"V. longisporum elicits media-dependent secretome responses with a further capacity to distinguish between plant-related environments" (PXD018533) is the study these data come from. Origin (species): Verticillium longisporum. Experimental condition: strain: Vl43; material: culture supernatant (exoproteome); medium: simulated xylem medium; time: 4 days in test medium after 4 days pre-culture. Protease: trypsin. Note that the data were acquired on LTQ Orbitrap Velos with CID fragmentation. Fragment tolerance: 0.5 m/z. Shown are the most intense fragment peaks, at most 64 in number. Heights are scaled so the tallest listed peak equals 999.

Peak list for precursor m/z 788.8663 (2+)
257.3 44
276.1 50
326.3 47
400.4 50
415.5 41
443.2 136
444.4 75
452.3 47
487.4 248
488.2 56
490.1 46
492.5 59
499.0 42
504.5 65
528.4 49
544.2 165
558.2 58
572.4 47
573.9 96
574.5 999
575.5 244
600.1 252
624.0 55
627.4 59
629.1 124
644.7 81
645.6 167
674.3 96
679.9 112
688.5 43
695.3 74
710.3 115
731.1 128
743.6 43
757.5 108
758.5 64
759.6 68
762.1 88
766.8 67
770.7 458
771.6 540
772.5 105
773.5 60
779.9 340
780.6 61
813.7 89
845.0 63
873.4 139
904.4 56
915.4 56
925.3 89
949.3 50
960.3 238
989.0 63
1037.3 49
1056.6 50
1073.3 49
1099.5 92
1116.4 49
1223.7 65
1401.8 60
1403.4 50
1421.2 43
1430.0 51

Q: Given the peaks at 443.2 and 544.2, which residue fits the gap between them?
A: The peaks are 101.0 apart, matching threonine (T) with residue mass 101.0.

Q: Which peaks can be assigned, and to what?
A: 257.3 y2+, 443.2 y4+, 544.2 y5+, 645.6 y6+, 873.4 y8+, 960.3 y9+, 627.4 y6-H2O+, 487.4 b5-NH3+, 915.4 b9-NH3+, 904.4 a9+, 779.9 prec-H2O++, 488.2 b5-NH3+ isotope

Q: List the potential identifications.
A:
#1 QGGNFISDITTGETH, probability 0.99

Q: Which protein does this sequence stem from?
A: Transcription initiation factor TFIID subunit 4 (BN1708_002000, A0A0G4KGW8), residues 852 to 866 (shared; other genes: 5).

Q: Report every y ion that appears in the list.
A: y2, y4, y5, y6, y8 and y9.